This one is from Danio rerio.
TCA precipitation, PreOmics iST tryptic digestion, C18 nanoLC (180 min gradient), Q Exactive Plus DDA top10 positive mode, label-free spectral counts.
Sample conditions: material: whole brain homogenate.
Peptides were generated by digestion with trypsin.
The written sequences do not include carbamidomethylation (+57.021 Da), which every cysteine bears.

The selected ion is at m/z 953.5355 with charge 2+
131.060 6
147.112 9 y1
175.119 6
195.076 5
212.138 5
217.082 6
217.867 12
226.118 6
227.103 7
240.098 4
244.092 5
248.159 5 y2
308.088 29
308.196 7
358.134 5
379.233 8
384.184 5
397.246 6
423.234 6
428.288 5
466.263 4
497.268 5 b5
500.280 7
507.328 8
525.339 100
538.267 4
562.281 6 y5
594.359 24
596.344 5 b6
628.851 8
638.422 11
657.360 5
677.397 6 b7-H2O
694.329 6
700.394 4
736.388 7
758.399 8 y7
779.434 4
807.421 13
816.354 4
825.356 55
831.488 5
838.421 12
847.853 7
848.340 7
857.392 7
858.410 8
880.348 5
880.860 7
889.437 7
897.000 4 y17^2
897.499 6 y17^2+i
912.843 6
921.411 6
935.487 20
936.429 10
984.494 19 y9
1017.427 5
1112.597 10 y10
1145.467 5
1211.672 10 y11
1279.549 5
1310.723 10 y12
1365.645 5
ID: LPQGTVVVKPEPVANETK (confidence 99%)
PTMs: none
Calculated monoisotopic mass: 1905.0571 Da
Backbone bonds with an ion: 10 of 17
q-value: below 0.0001
Species: Danio rerio
Precursor neutral mass: 1905.056 Da
Order taken from the database: P2-T5, P10-E11, P12-V13, A14-E16